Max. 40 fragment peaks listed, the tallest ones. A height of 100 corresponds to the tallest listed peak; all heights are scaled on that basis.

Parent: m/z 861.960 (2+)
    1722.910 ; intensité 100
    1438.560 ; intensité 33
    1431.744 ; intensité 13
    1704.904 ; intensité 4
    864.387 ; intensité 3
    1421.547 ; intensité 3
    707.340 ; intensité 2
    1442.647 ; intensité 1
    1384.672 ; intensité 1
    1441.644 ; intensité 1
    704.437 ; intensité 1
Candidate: YKPQDATTNPSLLFK
Conf.: 60%
Precursor neutral mass: 1721.905 Da
Marked peaks: 1722.910 -> precursor; 1431.744 -> y13; 704.437 -> y6

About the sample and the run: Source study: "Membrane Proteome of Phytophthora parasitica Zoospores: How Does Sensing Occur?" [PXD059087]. The specimen is from Phytophthora nicotianae. For digestion, trypsin was used. Acquired on timsTOF Pro.